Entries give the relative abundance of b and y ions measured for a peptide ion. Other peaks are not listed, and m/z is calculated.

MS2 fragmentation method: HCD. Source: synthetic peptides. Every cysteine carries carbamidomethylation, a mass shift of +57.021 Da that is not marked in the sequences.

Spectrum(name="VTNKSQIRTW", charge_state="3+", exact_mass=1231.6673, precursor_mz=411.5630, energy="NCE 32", msms={201.123: (45, "b2"), 205.097: (44, "y1"), 306.145: (57, "y2"), 459.761: (191, "y7(2+)"), 462.246: (170, "y3"), 516.783: (111, "y8(2+)"), 530.293: (4, "b5"), 567.307: (166, "y9(2+)"), 575.330: (204, "y4"), 703.389: (327, "y5"), 790.421: (999, "y6"), 918.516: (195, "y7"), 1032.558: (11, "y8")})

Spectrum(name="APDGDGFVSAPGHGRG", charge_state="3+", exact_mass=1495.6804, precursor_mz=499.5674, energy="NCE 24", msms={169.097: (155, "b2"), 213.614: (62, "y4(2+)"), 232.140: (5, "y2"), 242.125: (8, "y5(2+)"), 284.124: (82, "b3"), 289.162: (54, "y3"), 290.651: (999, "y6(2+)"), 326.170: (120, "y7(2+)"), 341.146: (19, "b4"), 369.686: (126, "y8(2+)"), 419.220: (74, "y9(2+)"), 426.221: (57, "y4"), 456.173: (49, "b5"), 483.242: (140, "y5"), 492.754: (39, "y10(2+)"), 513.194: (25, "b6"), 521.265: (119, "y11(2+)"), 578.778: (45, "y12(2+)"), 580.295: (891, "y6"), 604.770: (10, "b13(2+)"), 607.289: (180, "y13(2+)"), 651.332: (80, "y7"), 660.262: (167, "b7"), 664.803: (471, "y14(2+)"), 713.329: (107, "y15(2+)"), 738.364: (197, "y8"), 759.331: (72, "b8"), 837.433: (45, "y9"), 846.363: (76, "b9"), 917.400: (65, "b10")})

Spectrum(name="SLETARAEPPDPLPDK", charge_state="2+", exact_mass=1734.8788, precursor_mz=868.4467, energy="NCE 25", msms={147.113: (38, "y1"), 359.193: (402, "y3"), 569.329: (972, "y5"), 632.812: (14, "b12(2+)"), 684.356: (10, "y6"), 703.867: (42, "y13(2+)"), 781.409: (10, "y7"), 858.432: (380, "b8"), 878.462: (278, "y8"), 1167.564: (999, "b11"), 1377.701: (193, "b13")})

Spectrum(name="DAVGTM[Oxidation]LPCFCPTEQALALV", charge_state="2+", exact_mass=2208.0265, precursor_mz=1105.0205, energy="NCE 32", msms={187.071: (160, "b2"), 231.170: (441, "y2"), 286.140: (238, "b3"), 343.161: (81, "b4"), 415.292: (39, "y4"), 444.209: (170, "b5"), 591.244: (459, "b6"), 704.328: (999, "b7"), 801.381: (53, "b8"), 941.530: (85, "y9"), 961.412: (49, "b9"), 1108.480: (174, "b10"), 1268.511: (267, "b11")})

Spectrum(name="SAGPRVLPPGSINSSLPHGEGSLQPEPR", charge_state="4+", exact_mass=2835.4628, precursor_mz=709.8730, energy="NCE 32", msms={159.076: (53, "b2"), 175.119: (69, "y1"), 216.098: (15, "b3"), 249.637: (113, "y4(2+)"), 272.172: (565, "y2"), 313.151: (14, "b4"), 341.206: (36, "b7(2+)"), 389.732: (76, "b8(2+)"), 401.214: (30, "y3"), 438.259: (10, "b9(2+)"), 466.769: (14, "b10(2+)"), 498.267: (717, "y4"), 510.285: (47, "b11(2+)"), 535.267: (11, "y10(2+)"), 568.320: (52, "b6"), 603.797: (216, "y11(2+)"), 626.326: (126, "y5"), 652.323: (999, "y12(2+)"), 681.404: (275, "b7"), 687.012: (205, "y20(3+)"), 708.865: (92, "y13(2+)"), 719.363: (53, "y21(3+)"), 752.381: (197, "y14(2+)"), 795.897: (354, "y15(2+)"), 826.442: (49, "y7"), 842.114: (44, "y24(3+)"), 852.919: (709, "y16(2+)"), 855.773: (24, "b26(3+)"), 883.463: (159, "y8"), 884.479: (33, "b18(2+)"), 893.472: (29, "y26(3+)"), 909.461: (80, "y17(2+)"), 932.531: (37, "b10"), 952.977: (58, "y18(2+)"), 981.487: (96, "y19(2+)"), 1012.506: (84, "y9"), 1019.563: (55, "b11"), 1030.014: (137, "y20(2+)"), 1069.527: (269, "y10"), 1206.586: (94, "y11"), 1303.639: (420, "y12")})

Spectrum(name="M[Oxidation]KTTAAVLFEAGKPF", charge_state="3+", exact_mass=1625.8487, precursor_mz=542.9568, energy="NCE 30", msms={166.086: (141, "y1"), 263.139: (739, "y2"), 276.138: (47, "b2"), 310.657: (64, "b6(2+)"), 360.191: (170, "b7(2+)"), 377.185: (19, "b3"), 391.234: (60, "y3"), 398.205: (131, "y7(2+)"), 416.733: (120, "b8(2+)"), 448.255: (245, "y4"), 478.233: (23, "b4"), 490.268: (48, "b9(2+)"), 519.293: (459, "y5"), 549.270: (54, "b5"), 620.307: (512, "b6"), 648.335: (412, "y6"), 719.376: (999, "b7"), 740.414: (18, "y14(2+)"), 795.404: (350, "y7"), 832.460: (380, "b8"), 908.488: (80, "y8")})

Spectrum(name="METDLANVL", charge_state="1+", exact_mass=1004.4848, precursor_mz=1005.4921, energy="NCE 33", msms={231.170: (85, "y2"), 261.090: (971, "b2"), 362.138: (269, "b3"), 477.165: (999, "b4"), 590.249: (266, "b5"), 661.286: (269, "b6"), 775.329: (162, "b7"), 874.398: (144, "b8")})

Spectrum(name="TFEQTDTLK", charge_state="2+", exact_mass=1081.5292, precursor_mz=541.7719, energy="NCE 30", msms={147.113: (616, "y1"), 249.123: (377, "b2"), 260.197: (176, "y2"), 361.245: (112, "y3"), 491.248: (102, "y8(2+)"), 577.319: (239, "y5"), 705.378: (298, "y6"), 834.420: (999, "y7")})

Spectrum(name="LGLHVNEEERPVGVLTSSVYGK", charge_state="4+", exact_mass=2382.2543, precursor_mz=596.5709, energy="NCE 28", msms={147.113: (7, "y1"), 171.113: (17, "b2"), 284.197: (7, "b3"), 382.208: (49, "b7(2+)"), 421.256: (33, "b4"), 446.730: (178, "b8(2+)"), 454.930: (767, "y13(3+)"), 505.779: (166, "y10(2+)"), 511.251: (194, "b9(2+)"), 520.324: (60, "b5"), 555.314: (54, "y11(2+)"), 634.367: (92, "b6"), 637.828: (31, "b11(2+)"), 681.891: (999, "y13(2+)"), 738.390: (29, "y20(3+)"), 746.412: (123, "y14(2+)"), 757.397: (55, "y21(3+)"), 763.410: (149, "b7"), 765.407: (14, "b14(2+)"), 810.933: (29, "y15(2+)"), 875.455: (22, "y16(2+)"), 892.452: (205, "b8"), 1010.552: (88, "y10"), 1021.495: (319, "b9")})

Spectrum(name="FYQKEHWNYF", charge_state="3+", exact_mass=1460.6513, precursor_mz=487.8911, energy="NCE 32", msms={166.086: (999, "y1"), 284.150: (90, "b4(2+)"), 311.139: (147, "b2"), 329.150: (63, "y2"), 417.201: (23, "b6(2+)"), 439.198: (59, "b3"), 510.240: (94, "b7(2+)"), 567.262: (325, "b8(2+)"), 648.793: (37, "b9(2+)"), 696.335: (73, "b5"), 833.394: (140, "b6")})

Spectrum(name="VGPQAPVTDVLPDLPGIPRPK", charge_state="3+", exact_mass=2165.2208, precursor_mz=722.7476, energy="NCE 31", msms={147.113: (3, "y1"), 157.097: (15, "b2"), 244.166: (21, "y2"), 249.163: (5, "y4(2+)"), 305.705: (4, "y5(2+)"), 382.208: (82, "b4"), 382.742: (354, "y7(2+)"), 400.267: (6, "y3"), 439.285: (90, "y8(2+)"), 453.246: (225, "b5"), 496.798: (5, "y9(2+)"), 497.319: (326, "y4"), 545.324: (366, "y10(2+)"), 550.298: (40, "b6"), 601.866: (57, "y11(2+)"), 610.404: (24, "y5"), 649.367: (65, "b7"), 667.425: (138, "y6"), 708.914: (4, "y13(2+)"), 750.414: (28, "b8"), 759.438: (32, "y14(2+)"), 764.478: (999, "y7"), 808.972: (11, "y15(2+)"), 857.499: (264, "y16(2+)"), 865.441: (274, "b9"), 877.562: (202, "y8"), 893.017: (87, "y17(2+)"), 957.046: (16, "y18(2+)"), 964.510: (197, "b10"), 992.589: (67, "y9"), 1005.573: (13, "y19(2+)"), 1034.083: (16, "y20(2+)"), 1077.594: (121, "b11"), 1089.641: (730, "y10"), 1202.726: (65, "y11"), 1289.674: (32, "b13"), 1301.794: (12, "y12"), 1402.758: (14, "b14"), 1416.821: (9, "y13"), 1517.869: (12, "y14"), 1713.990: (4, "y16")})

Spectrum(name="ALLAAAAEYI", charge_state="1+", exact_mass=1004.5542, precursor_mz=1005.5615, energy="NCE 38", msms={132.102: (74, "y1"), 185.128: (999, "b2"), 295.165: (157, "y2"), 298.213: (926, "b3"), 369.250: (522, "b4"), 440.287: (389, "b5"), 511.324: (227, "b6"), 582.361: (38, "b7")})

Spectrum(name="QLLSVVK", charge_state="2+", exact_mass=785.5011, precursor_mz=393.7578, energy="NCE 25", msms={147.113: (440, "y1"), 216.644: (5, "y4(2+)"), 242.150: (67, "b2"), 246.181: (363, "y2"), 273.186: (175, "y5(2+)"), 329.729: (11, "y6(2+)"), 345.250: (210, "y3"), 355.234: (21, "b3"), 432.282: (999, "y4"), 442.266: (14, "b4"), 541.334: (10, "b5"), 545.366: (762, "y5"), 640.403: (12, "b6"), 658.450: (81, "y6")})

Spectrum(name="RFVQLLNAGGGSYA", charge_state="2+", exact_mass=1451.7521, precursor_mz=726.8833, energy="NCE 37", msms={253.118: (924, "y2"), 403.245: (246, "b3"), 436.261: (87, "b7(2+)"), 471.780: (376, "b8(2+)"), 500.290: (68, "b9(2+)"), 531.304: (595, "b4"), 644.388: (999, "b5"), 757.472: (807, "b6"), 871.515: (862, "b7"), 942.552: (314, "b8"), 999.573: (320, "b9"), 1056.595: (215, "b10"), 1113.616: (264, "b11"), 1200.648: (420, "b12")})